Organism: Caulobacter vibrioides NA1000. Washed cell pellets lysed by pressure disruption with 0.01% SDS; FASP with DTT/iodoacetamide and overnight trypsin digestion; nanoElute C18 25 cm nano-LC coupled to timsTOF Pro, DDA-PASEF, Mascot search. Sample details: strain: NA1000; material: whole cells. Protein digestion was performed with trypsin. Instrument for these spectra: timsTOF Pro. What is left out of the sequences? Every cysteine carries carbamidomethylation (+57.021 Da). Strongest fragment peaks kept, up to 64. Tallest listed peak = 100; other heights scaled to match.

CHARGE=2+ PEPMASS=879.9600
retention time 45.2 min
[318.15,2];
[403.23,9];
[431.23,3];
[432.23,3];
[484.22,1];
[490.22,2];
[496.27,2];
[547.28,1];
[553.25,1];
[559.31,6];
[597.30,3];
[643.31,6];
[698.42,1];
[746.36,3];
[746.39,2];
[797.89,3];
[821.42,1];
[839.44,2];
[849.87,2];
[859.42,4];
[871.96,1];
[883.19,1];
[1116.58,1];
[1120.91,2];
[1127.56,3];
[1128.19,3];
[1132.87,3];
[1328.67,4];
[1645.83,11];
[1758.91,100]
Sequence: LPGYPDPVVFLAAEDR
Probability correct: 90%
Mods: none
Chemical formula: C82H123N19O24
Theoretical neutral mass: 1757.8988 Da
Mass error: +3.8 ppm
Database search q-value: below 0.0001
Observed mass: 1757.905 Da
Order not shown by the fragments: P2-G3, P5-D6, P7-V8, F10-A12, A13-R16
Annotated peaks: a4 = 403.23, b4 = 431.23, y4 = 490.22, b6 = 643.31, y13²⁺ = 746.39, y7 = 821.42, b8 = 839.44, y10 = 1116.58, y12 = 1328.67, y15 = 1645.83, p = 1758.91